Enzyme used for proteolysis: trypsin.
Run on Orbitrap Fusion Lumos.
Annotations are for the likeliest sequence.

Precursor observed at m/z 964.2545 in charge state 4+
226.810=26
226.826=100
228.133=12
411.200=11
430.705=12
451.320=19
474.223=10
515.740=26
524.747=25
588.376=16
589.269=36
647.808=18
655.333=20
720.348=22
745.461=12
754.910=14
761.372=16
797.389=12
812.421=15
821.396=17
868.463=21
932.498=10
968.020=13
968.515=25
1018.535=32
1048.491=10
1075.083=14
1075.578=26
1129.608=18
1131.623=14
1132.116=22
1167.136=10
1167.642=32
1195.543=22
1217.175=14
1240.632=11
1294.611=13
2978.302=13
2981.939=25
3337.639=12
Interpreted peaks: [(451.320, "y1"), (588.376, "y2"), (720.348, "b4"), (821.396, "b5"), (868.463, "y12++"), (932.498, "y13++"), (968.020, "y14++"), (968.515, "y14++ iso1"), (1018.535, "y15++"), (1048.491, "b8-H2O"), (1075.083, "y16++"), (1075.578, "y16++ iso1"), (1129.608, "y7"), (1131.623, "y17++"), (1132.116, "y17++ iso1"), (1167.136, "y18++"), (1195.543, "b9"), (1240.632, "y8-NH3"), (1294.611, "b10")]
Candidate: [TMTpro]-DANDTGSTEVQVALLTAQIN[Deamidated]HLQGHFAEHK[TMTpro] (prob. 0.40); or [TMTpro]-DANDTGSTEVQVALLTAQINHLQ[Deamidated]GHFAEHK[TMTpro] (prob. 0.40)